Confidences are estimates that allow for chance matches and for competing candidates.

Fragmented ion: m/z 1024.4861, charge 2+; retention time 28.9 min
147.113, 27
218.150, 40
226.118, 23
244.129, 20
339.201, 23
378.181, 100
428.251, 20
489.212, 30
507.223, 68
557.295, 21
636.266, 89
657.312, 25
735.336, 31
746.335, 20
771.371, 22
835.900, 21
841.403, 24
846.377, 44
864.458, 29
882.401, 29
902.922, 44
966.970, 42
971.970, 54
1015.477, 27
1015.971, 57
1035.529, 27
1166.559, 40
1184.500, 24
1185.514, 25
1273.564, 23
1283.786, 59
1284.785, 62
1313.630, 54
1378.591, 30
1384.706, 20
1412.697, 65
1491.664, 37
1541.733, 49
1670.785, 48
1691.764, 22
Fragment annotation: 147.113 y(1); 218.150 y(2); 378.181 y(3); 507.223 y(4); 636.266 y(5); 735.336 y(6); 882.401 y(7); 1184.500 y(10); 1378.591 y(11); 1491.664 y(12); 746.335 y(12)^2; 1691.764 y(14); 846.377 y(14)^2; 902.922 y(15)^2; 966.970 y(16)^2; 244.129 b(2); 428.251 b(4); 557.295 b(5); 864.458 b(7); 1035.529 b(9); 1166.559 b(10); 1313.630 b(11); 657.312 b(11)^2; 1412.697 b(12); 1541.733 b(13); 771.371 b(13)^2; 1670.785 b(14); 835.900 b(14)^2; 489.212 y(4)-H2O; 226.118 b(2)-H2O; 339.201 b(3)-H2O; 1384.706 a(12); 1015.477 parent-H2O^2; 1015.971 parent-NH3^2
Peptide matches:
  DKLAELH(+57.02)GNMFVEEC(+57.02)AK [likely, 75%]
Precursor neutral mass: 2046.958 Da

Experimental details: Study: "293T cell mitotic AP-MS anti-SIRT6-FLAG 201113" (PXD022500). The origin of the sample is Homo sapiens. Sample details: strain: HEK293T; material: cells; treatment: paclitaxel (mitotic arrest); time: mitosis; medium: DMEM with 10% fetal bovine serum; extract: anti-FLAG immunoprecipitation, in-gel digest. The digest was prepared with trypsin. Run on Q Exactive HF, fragmented with HCD.